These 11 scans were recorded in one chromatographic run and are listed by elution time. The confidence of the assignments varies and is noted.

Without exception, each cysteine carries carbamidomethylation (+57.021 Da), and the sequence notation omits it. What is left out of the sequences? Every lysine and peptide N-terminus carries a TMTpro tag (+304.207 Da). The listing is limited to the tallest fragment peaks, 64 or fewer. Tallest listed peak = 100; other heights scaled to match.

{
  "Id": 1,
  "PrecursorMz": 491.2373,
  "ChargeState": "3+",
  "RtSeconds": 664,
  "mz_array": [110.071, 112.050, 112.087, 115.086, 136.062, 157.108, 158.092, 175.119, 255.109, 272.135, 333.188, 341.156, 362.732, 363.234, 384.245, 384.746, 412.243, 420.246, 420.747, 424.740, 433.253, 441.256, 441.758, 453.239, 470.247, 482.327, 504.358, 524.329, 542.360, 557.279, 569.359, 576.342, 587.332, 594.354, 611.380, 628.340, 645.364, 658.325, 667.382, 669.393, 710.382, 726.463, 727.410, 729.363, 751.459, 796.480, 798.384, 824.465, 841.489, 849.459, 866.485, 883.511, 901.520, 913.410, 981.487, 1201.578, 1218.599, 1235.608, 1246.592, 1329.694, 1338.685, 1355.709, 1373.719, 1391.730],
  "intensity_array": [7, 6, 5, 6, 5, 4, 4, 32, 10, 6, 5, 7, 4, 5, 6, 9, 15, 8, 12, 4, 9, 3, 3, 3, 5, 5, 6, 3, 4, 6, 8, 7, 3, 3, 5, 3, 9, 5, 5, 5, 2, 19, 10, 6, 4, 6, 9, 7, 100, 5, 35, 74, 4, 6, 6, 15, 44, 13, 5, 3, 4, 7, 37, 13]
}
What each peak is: 175.119 -> y1 +R, 333.188 -> y3 +SA, 470.247 -> y4 +H, 557.279 -> y5 +S, 658.325 -> y6 +T, 729.363 -> y7 +A, 576.342 -> b2 +RD, 157.108 -> y1-H2O, 158.092 -> y1-NH3, 798.384 -> y8-H3PO4, 913.410 -> y9-H3PO4, 645.364 -> b3-H3PO4, 110.071 -> immonium H, 112.087 -> immonium R-NH3
Peptide: RDS(+79.97)ATSHSAR
Confidence: 90%
Modified residues: phosphorylation on S3
Cleavages seen: 7 of 9

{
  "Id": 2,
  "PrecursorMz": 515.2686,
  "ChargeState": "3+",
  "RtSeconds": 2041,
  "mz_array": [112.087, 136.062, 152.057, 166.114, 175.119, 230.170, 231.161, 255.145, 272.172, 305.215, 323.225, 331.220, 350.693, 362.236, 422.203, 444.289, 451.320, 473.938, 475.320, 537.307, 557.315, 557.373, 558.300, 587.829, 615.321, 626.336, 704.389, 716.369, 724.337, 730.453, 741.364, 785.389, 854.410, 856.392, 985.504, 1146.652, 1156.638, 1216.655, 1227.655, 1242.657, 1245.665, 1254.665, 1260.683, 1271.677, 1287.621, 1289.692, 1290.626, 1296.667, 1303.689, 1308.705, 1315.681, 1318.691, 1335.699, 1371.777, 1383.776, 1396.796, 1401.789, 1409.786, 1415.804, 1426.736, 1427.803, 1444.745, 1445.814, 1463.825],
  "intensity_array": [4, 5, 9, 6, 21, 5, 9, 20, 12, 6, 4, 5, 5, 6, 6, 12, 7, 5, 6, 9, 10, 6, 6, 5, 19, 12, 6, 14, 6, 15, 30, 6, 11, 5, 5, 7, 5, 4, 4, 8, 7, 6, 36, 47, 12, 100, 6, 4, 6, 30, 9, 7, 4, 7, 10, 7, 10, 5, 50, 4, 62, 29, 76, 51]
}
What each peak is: 175.119 -> y1 +R, 272.172 -> y2 +P, 558.300 -> y5 +GQT, 615.321 -> y6 +G, 716.369 -> y7 +T, 231.161 -> b1++ +R, 331.220 -> b3++ +LS, 255.145 -> y2-NH3, 785.389 -> y8-H3PO4, 985.504 -> y10-H3PO4, 557.373 -> b2-NH3, 730.453 -> b4-H3PO4, 537.307 -> b8-H3PO4++, 587.829 -> b9-H3PO4++, 112.087 -> immonium R-NH3, 305.215 -> whole tag
Peptide: RLSS(+79.97)TGGQTPR
Confidence: 95%
Modified residues: phosphorylation on S4
Cleavages seen: 7 of 10

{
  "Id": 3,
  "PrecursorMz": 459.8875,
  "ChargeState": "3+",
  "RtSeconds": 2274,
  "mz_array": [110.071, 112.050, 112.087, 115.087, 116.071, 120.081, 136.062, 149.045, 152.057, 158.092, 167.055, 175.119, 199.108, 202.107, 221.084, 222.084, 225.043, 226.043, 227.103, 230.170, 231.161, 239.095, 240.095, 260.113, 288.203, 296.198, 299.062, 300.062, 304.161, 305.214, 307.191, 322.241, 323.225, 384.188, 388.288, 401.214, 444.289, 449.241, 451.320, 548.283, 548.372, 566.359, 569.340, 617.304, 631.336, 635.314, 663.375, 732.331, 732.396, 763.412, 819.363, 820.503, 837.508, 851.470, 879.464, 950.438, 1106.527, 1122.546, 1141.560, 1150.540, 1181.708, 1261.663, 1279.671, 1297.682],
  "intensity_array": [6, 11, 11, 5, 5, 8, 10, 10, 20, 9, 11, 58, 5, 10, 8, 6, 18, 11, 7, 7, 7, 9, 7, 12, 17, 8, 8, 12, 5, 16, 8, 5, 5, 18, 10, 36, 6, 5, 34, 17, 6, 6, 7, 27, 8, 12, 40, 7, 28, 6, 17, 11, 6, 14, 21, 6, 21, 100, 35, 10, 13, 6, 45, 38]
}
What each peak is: 175.119 -> y1 +R, 304.161 -> y2 +E, 401.214 -> y3 +P, 548.283 -> y4 +F, 231.161 -> b1++ +R, 663.375 -> b3 +SD, 158.092 -> y1-NH3, 384.188 -> y3-NH3, 617.304 -> y5-H3PO4, 732.331 -> y6-H3PO4, 819.363 -> y7-H3PO4, 732.396 -> b4-H3PO4, 879.464 -> b5-H3PO4, 112.087 -> immonium R-NH3, 120.081 -> immonium F, 305.214 -> whole tag
Peptide: RSDS(+79.97)FPER
Confidence: 95%
Other possibilities: RS(+79.97)DSFPER [5%]
Modified residues: phosphorylation on S4
Cleavages seen: 6 of 7

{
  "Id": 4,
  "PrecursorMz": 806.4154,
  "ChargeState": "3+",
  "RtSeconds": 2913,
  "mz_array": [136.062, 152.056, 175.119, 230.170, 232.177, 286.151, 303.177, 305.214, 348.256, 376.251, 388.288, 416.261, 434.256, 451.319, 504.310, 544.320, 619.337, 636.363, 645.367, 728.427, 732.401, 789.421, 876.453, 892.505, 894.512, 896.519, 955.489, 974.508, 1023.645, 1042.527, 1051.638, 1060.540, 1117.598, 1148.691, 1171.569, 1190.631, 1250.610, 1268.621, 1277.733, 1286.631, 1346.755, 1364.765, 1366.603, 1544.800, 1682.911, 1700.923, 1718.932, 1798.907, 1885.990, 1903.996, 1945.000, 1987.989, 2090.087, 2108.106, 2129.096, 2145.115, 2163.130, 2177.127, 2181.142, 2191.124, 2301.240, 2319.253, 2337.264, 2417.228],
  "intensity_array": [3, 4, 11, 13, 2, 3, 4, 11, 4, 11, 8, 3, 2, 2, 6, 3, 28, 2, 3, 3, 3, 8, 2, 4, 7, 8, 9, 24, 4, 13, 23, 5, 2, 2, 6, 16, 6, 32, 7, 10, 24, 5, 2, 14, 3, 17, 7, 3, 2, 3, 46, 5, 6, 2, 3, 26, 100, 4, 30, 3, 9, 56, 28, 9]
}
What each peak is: 175.119 -> y1 +R, 303.177 -> y2 +Q, 416.261 -> y3 +I, 544.320 -> y4 +Q, 645.367 -> y5 +T, 732.401 -> y6 +S, 789.421 -> y7 +G, 1366.603 -> y12, 1798.907 -> y13 +K, 376.251 -> b1 +A, 504.310 -> b2 +Q, 619.337 -> b3 +D, 1051.638 -> b4 +K, 1148.691 -> b5 +P, 1277.733 -> b6 +E, 1364.765 -> b7 +S, 286.151 -> y2-NH3, 955.489 -> y9-H3PO4, 1042.527 -> y10-H3PO4, 1171.569 -> y11-H3PO4, 1268.621 -> y12-H3PO4, 1700.923 -> y13-H3PO4, 1346.755 -> b7-H2O, 1903.996 -> b13-H3PO4, 348.256 -> a1, 1023.645 -> a4, 2417.228 -> precursor, 305.214 -> whole tag
Peptide: AQDKPESPS(+79.97)GSTQIQR
Confidence: 55%
Other possibilities: AQDKPES(+79.97)PSGSTQIQR [40%]

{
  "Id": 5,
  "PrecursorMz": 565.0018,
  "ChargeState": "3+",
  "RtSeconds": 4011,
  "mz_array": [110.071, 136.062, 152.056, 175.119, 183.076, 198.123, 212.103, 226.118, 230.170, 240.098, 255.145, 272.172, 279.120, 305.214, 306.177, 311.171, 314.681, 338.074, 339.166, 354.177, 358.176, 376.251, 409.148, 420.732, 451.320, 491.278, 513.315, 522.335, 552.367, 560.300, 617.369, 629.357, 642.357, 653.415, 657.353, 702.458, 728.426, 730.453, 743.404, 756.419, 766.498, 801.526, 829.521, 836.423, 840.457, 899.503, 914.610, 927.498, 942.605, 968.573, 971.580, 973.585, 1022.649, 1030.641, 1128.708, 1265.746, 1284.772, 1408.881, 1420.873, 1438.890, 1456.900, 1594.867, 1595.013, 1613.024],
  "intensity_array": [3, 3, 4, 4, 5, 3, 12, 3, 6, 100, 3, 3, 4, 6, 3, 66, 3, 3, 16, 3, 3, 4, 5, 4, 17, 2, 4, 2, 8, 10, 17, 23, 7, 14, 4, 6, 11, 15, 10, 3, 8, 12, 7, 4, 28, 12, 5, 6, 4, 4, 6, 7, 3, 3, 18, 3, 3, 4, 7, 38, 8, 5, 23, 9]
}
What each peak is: 451.320 -> y1 +K, 552.367 -> y2 +T, 653.415 -> y3 +T, 766.498 -> y4 +I, 358.176 -> b3++ +RSS(+79.97), 927.498 -> b5 +LV, 617.369 -> b3-H3PO4, 730.453 -> b4-H3PO4, 829.521 -> b5-H3PO4, 942.605 -> b6-H3PO4, 522.335 -> b7-H3PO4++, 899.503 -> a5, 305.214 -> whole tag
Peptide: RSS(+79.97)LVITTK
Confidence: 60%
Other possibilities: RS(+79.97)SLVITTK [40%]

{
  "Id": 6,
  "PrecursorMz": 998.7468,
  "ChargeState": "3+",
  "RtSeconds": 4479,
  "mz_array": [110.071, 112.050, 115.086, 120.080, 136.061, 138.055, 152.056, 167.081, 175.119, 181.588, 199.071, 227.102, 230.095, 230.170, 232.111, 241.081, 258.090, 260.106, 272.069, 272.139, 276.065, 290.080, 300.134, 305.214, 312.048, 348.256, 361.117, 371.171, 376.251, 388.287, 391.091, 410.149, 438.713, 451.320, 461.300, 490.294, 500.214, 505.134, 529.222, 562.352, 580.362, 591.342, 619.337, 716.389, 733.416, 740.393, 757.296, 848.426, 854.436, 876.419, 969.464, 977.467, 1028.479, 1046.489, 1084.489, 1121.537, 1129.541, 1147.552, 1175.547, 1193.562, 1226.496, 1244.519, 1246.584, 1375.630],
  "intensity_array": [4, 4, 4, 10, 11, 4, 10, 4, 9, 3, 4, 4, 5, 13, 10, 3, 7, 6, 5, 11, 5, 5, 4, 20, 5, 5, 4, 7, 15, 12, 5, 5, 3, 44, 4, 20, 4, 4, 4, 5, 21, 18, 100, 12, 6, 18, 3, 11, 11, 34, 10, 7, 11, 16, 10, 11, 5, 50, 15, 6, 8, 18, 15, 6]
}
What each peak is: 451.320 -> y1 +K, 580.362 -> y2 +E, 740.393 -> y3 +C, 854.436 -> y4 +N, 969.464 -> y5 +D, 1084.489 -> y6 +D, 1244.519 -> y7 +C, 376.251 -> b1 +A, 490.294 -> b2 +N, 619.337 -> b3 +E, 716.389 -> b4 +P, 876.419 -> b5 +C, 977.467 -> b6 +T, 562.352 -> y2-H2O, 1046.489 -> b7-H3PO4, 1193.562 -> b8-H3PO4, 348.256 -> a1, 591.342 -> a3, 848.426 -> a5, 227.102 -> int. EP, 230.095 -> int. PC-CO, 232.111 -> int. CV-CO, 258.090 -> int. PC, 260.106 -> int. CV, 272.069 -> int. EC-H2O, 276.065 -> int. CD, 290.080 -> int. EC, 361.117 -> int. AEC, 391.091 -> int. CDD, 505.134 -> int. CDDN, 120.080 -> immonium F, 305.214 -> whole tag
Peptide: ANEPCTS(+79.97)FAECVCDDNCEK
Confidence: 95%
Modified residues: phosphorylation on S7
Cleavages seen: 13 of 18

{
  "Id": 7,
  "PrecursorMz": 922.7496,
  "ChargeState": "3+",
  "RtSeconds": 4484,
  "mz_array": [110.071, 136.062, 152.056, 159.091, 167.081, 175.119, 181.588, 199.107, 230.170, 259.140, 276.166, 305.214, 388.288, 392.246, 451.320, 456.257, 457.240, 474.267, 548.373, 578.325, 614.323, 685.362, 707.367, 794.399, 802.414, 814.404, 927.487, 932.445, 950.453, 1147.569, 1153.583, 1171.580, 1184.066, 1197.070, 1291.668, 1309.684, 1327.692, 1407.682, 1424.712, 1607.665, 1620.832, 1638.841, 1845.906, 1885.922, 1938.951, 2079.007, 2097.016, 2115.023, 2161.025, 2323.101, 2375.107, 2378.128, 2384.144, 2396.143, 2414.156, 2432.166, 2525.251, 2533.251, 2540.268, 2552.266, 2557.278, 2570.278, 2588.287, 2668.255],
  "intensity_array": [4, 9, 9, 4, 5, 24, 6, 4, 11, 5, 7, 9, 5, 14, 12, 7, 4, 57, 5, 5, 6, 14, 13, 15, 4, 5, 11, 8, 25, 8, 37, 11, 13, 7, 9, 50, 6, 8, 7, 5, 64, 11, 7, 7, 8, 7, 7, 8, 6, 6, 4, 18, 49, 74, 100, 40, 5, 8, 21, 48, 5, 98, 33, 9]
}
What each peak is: 175.119 -> y1 +R, 276.166 -> y2 +T, 474.267 -> y4 +PT, 392.246 -> b1 +S, 578.325 -> b2 +W, 707.367 -> b3 +E, 794.399 -> b4 +S, 259.140 -> y2-NH3, 456.257 -> y4-H2O, 457.240 -> y4-NH3, 614.323 -> y6-H3PO4, 685.362 -> y7-H3PO4, 814.404 -> y8-H3PO4, 927.487 -> y9-H3PO4, 1153.583 -> y11-H3PO4, 1309.684 -> y12-H3PO4, 1424.712 -> y13-H3PO4, 1620.832 -> y15-H3PO4, 950.453 -> b6-H3PO4, 1885.922 -> b14-H3PO4, 159.091 -> immonium W, 305.214 -> whole tag
Peptide: SWESSS(+79.97)PVDRPELEAAS(+79.97)PTTR
Confidence: 75%
Other possibilities: SWESS(+79.97)SPVDRPELEAAS(+79.97)PTTR [20%]

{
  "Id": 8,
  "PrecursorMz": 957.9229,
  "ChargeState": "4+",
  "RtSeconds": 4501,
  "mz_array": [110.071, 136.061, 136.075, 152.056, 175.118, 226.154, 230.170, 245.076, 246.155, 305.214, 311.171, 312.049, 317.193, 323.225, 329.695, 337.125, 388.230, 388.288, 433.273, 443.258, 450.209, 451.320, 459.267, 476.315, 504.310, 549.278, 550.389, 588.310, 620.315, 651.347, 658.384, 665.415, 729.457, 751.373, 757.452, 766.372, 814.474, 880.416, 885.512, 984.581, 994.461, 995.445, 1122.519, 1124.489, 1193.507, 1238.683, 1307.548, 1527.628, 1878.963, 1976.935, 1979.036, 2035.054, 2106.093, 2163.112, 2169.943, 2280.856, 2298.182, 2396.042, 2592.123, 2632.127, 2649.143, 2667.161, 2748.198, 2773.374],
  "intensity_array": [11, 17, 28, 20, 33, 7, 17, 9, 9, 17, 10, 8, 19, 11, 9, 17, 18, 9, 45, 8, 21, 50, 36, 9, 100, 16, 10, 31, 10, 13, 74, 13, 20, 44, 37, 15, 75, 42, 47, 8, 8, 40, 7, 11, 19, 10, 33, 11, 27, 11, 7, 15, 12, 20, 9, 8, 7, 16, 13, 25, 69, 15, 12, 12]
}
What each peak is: 175.118 -> y1 +R, 246.155 -> y2 +A, 317.193 -> y3 +A, 388.230 -> y4 +A, 459.267 -> y5 +A, 588.310 -> y6 +E, 751.373 -> y7 +Y, 880.416 -> y8 +E, 995.445 -> y9 +D, 1124.489 -> y10 +E, 433.273 -> b1 +Q, 504.310 -> b2 +A, 658.384 -> b4 +PG, 757.452 -> b5 +V, 814.474 -> b6 +G, 885.512 -> b7 +A, 984.581 -> b8 +V, 1976.935 -> b17, 1193.507 -> y11-H3PO4, 1307.548 -> y12-H3PO4, 1527.628 -> y14-H3PO4, 1238.683 -> b12-H3PO4, 1878.963 -> b17-H3PO4, 2035.054 -> b19-H3PO4, 2106.093 -> b20-H3PO4, 2163.112 -> b21-H3PO4, 476.315 -> a2, 729.457 -> a5, 245.076 -> int. ED, 311.171 -> int. PGVG, 136.075 -> immonium Y, 305.214 -> whole tag
Peptide: QAPGVGAVGGAS(+79.97)PEREEVGAGYNS(+79.97)EDEYEAAAAR
Confidence: 99%
Modified residues: phosphorylation on S12 and phosphorylation on S24
Cleavages seen: 18 of 33

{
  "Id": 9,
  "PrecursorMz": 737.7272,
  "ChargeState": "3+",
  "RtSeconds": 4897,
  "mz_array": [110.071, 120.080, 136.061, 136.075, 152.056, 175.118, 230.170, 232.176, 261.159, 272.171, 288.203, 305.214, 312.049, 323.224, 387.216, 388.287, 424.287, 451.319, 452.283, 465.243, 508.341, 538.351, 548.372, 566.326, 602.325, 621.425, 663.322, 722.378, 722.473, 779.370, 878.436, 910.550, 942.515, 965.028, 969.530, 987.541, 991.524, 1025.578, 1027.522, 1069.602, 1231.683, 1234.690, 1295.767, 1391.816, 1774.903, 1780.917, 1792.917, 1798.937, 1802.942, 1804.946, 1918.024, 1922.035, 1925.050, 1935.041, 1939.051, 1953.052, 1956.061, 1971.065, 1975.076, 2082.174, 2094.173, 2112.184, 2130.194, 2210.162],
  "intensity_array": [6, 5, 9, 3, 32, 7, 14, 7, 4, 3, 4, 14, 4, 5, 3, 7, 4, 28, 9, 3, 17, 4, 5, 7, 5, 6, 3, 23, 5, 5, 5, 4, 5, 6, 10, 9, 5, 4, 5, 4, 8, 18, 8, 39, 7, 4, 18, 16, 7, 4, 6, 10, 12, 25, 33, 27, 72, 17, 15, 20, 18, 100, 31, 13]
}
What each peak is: 451.319 -> y1 +K, 508.341 -> y2 +G, 621.425 -> y3 +L, 722.473 -> y4 +T, 910.550 -> y6 +ST, 1025.578 -> y7 +D, 1391.816 -> y10 +PLR, 452.283 -> b1 +F, 566.326 -> b3 +GG, 722.378 -> b5-H3PO4, 602.325 -> b9-H3PO4++, 424.287 -> a1, 120.080 -> immonium F, 305.214 -> whole tag
Peptide: FGGSS(+79.97)PLRDSTTLGK
Confidence: 90%
Other possibilities: FGGS(+79.97)SPLRDSTTLGK [5%]
Modified residues: phosphorylation on S5
Cleavages seen: 9 of 14

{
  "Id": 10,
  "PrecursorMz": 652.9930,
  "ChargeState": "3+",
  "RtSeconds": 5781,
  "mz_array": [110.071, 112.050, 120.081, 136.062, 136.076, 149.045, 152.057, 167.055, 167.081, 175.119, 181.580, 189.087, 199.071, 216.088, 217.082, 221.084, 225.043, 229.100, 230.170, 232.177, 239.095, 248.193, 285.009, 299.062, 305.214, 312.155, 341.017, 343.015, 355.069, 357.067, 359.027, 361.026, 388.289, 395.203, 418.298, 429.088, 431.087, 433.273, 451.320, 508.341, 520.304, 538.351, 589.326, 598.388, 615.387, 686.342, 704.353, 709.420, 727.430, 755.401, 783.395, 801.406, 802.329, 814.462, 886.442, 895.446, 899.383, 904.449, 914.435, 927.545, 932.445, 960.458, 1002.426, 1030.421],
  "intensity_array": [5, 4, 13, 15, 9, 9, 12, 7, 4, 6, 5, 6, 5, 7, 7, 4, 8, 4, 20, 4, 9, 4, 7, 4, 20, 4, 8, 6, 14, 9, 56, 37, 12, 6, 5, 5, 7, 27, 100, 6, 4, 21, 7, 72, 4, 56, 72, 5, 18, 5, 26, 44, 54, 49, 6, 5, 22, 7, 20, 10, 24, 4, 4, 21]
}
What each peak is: 451.320 -> y1 +K, 598.388 -> y2 +F, 727.430 -> y3 +E, 814.462 -> y4 +S, 927.545 -> y5 +L, 433.273 -> b1 +Q, 520.304 -> b2 +S, 802.329 -> b4 +S(+79.97)D, 899.383 -> b5 +P, 1030.421 -> b6 +M, 709.420 -> y3-H2O, 589.326 -> b3-H3PO4, 704.353 -> b4-H3PO4, 801.406 -> b5-H3PO4, 932.445 -> b6-H3PO4, 1002.426 -> a6, 189.087 -> int. SE-CO, 199.071 -> int. SE-H2O, 217.082 -> int. SE, 229.100 -> int. PM, 120.081 -> immonium F, 305.214 -> whole tag
Peptide: QSS(+79.97)DPMLSEFK
Confidence: 95%
Modified residues: phosphorylation on S3
Cleavages seen: 9 of 10

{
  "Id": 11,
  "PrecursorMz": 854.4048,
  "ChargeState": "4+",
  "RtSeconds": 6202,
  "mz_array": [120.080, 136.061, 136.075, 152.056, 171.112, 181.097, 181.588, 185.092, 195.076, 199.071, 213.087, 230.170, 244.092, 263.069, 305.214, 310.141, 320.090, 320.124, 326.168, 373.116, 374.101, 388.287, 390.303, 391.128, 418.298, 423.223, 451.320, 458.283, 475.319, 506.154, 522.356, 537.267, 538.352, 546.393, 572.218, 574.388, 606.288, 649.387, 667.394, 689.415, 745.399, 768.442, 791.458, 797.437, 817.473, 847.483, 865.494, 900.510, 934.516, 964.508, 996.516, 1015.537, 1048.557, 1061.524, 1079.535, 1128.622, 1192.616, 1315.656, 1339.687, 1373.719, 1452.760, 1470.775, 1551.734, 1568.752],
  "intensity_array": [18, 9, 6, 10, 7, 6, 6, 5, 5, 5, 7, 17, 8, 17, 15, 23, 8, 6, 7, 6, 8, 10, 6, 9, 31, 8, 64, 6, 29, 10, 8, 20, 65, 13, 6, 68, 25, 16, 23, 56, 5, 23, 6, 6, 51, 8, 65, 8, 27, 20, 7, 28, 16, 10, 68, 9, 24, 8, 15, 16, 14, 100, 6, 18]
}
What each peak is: 451.320 -> y1 +K, 538.352 -> y2 +S, 667.394 -> y3 +E, 768.442 -> y4 +T, 865.494 -> y5 +P, 1568.752 -> y11, 418.298 -> b1 +L, 475.319 -> b2 +G, 574.388 -> b3 +V, 689.415 -> b4 +D, 817.473 -> b5 +Q, 964.508 -> b6 +M(+15.99), 1079.535 -> b7 +D, 1192.616 -> b8 +L, 1339.687 -> b9 +F, 649.387 -> y3-H2O, 847.483 -> y5-H2O, 934.516 -> y6-H3PO4, 1048.557 -> y7-H3PO4, 1373.719 -> y10-H3PO4, 1470.775 -> y11-H3PO4, 1551.734 -> y11-NH3, 900.510 -> b6-CH4SO, 1015.537 -> b7-CH4SO, 1061.524 -> b7-H2O, 1128.622 -> b8-CH4SO, 390.303 -> a1, 546.393 -> a3, 185.092 -> int. PD-CO, 213.087 -> int. PD, 244.092 -> int. DQ, 263.069 -> int. M(+15.99)D, 310.141 -> int. PPD, 320.090 -> int. GDM(+15.99), 320.124 -> int. FGD, 391.128 -> int. DQM(+15.99), 423.223 -> int. PPDL, 506.154 -> int. DQM(+15.99)D, 537.267 -> int. PPDLN, 120.080 -> immonium F, 305.214 -> whole tag
Peptide: LGVDQM(+15.99)DLFGDM(+15.99)STPPDLNS(+79.97)PTESK
Confidence: 99%
Modified residues: oxidation on M6, oxidation on M12 and phosphorylation on S20
Cleavages seen: 15 of 24

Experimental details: Species: Mus musculus. The peptides result from digestion with trypsin. Instrument | Orbitrap Fusion Lumos.